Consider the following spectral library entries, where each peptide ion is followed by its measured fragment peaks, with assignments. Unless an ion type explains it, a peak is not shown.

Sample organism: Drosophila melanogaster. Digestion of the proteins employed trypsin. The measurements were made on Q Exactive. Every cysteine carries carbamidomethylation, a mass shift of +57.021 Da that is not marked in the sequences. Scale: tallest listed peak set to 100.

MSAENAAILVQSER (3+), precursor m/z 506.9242
101.070 = 7 = Q immonium,
102.055 = 6 = E immonium,
104.053 = 13 = M immonium,
158.092 = 7 = y1-17,
175.119 = 29 = y1,
185.164 = 13 = internal LV-28,
199.180 = 14 = internal IL-28,
213.159 = 8 = internal LV,
227.176 = 10 = internal IL,
257.126 = 5 = internal NAA,
272.106 = 4 = b3-18,
341.217 = 4 = internal LVQ,
374.169 = 4 = y3-17,
391.194 = 29 = y3,
449.753 = 9 = y8-17^2,
501.241 = 12 = y4-18,
502.229 = 17 = y4-17,
519.252 = 71 = y4,
533.198 = 5 = b5,
587.207 = 5 = b6-17,
604.238 = 11 = b6,
618.320 = 100 = y5,
658.257 = 7 = b7-17,
675.277 = 12 = b7,
731.403 = 85 = y6,
770.349 = 6 = b8-18,
771.329 = 6 = b8-17,
788.365 = 5 = b8,
844.486 = 36 = y7,
915.521 = 8 = y8
Conf.: 0.99

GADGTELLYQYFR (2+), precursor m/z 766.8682
101.070 = 20 = a2,
120.080 = 43 = F immonium,
129.065 = 21 = b2,
136.075 = 34 = Y immonium,
159.076 = 6 = internal GT,
175.119 = 23 = y1,
199.180 = 10 = internal LL-28,
213.087 = 8 = internal TE-18,
227.175 = 8 = internal LL,
231.097 = 13 = internal TE,
243.134 = 15 = internal EL,
244.092 = 10 = b3,
613.312 = 17 = y4,
776.366 = 100 = y5,
889.448 = 84 = y6,
1002.535 = 37 = y7,
1131.576 = 35 = y8
Conf.: 0.90